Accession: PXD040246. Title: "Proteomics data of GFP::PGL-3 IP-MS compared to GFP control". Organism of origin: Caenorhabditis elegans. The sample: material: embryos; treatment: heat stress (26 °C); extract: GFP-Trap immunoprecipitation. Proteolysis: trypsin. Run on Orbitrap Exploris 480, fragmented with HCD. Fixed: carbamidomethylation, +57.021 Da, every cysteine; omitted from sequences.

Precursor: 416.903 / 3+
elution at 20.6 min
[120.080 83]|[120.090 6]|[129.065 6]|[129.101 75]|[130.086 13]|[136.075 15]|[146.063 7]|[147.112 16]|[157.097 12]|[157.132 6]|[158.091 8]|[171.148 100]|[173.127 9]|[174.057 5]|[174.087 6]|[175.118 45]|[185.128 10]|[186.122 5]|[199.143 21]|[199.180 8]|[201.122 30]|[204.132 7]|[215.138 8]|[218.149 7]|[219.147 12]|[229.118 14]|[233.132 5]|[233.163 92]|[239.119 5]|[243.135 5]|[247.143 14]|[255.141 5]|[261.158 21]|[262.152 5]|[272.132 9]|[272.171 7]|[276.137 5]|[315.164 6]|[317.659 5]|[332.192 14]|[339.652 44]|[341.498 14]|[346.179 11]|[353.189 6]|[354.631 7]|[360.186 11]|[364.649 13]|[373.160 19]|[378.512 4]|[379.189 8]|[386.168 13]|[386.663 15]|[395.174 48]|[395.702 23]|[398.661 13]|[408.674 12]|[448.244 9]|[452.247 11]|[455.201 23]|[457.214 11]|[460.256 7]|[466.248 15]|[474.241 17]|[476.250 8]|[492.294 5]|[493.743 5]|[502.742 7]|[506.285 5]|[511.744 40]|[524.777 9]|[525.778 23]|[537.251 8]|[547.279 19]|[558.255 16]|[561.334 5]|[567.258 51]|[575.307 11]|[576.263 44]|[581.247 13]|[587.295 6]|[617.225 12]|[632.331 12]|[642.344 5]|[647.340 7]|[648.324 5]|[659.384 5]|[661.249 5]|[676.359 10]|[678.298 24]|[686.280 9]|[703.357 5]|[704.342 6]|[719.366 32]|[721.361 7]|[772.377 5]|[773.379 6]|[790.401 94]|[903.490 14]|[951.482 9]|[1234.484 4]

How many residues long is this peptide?
It has 12 residues.

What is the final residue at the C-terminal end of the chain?
K = lysine.

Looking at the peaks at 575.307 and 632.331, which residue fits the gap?
A gap of 57.024 fits glycine (G), residue mass 57.021.

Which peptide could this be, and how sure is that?
* VVFIASGKDQGK	99%

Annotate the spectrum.
F immonium 120.080 | y1-18 129.101 | y1-17 130.086 | y1 147.112 | a2 171.148 | y2-18 186.122 | b2 199.143 | y2 204.132 | y3-17 315.164 | y3 332.192 | y7^2+ 360.186 | y8^2+ 395.702 | y9^2+ 452.247 | y10^2+ 525.778 | y5 575.307 | y6 632.331 | y7 719.366 | y8-17 773.379 | y8 790.401 | y9 903.490